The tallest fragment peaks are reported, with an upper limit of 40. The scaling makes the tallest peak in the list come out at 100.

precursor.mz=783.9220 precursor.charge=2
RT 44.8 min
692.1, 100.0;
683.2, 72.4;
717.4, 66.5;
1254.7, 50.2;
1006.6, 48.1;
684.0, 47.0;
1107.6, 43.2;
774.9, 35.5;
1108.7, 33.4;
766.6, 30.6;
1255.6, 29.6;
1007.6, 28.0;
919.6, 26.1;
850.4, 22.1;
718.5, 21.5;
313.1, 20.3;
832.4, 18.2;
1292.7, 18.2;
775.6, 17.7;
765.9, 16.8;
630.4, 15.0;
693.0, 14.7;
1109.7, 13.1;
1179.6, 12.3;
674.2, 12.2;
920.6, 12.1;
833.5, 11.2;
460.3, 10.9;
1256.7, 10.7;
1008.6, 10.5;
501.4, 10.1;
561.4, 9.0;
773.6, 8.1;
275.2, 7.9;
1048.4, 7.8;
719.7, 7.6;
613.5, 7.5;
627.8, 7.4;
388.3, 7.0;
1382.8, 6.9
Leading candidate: AIQFTSSDSEIIKK, confident
Modifications: none | Theoretical neutral mass: 1565.8301 Da | Bond coverage: 10 of 13 | Order taken from the database: A1-I2, S7-D8
Assigned peaks:
  275.2 y2
  313.1 b3
  388.3 y3
  460.3 b4
  501.4 y4
  561.4 b5
  613.5 y5-NH3
  627.8 y11^2
  630.4 y5
  692.1 y12^2
  717.4 y6
  718.5 y6 isotope
  774.9 parent-H2O^2
  832.4 y7 or b8-H2O
  850.4 b8
  919.6 y8
  920.6 y8 isotope
  1006.6 y9
  1007.6 y9 isotope
  1048.4 b10-H2O
  1107.6 y10
  1108.7 y10 isotope
  1179.6 b11
  1254.7 y11
  1255.6 y11 isotope
  1292.7 b12
  1382.8 y12

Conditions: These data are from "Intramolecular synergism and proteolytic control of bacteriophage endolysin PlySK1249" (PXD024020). Species in the dataset: Streptococcus agalactiae FSL S3-026 and Streptococcus dysgalactiae subsp. equisimilis SK1249. The digest was prepared with trypsin. Fragment tolerance: 0.5 m/z.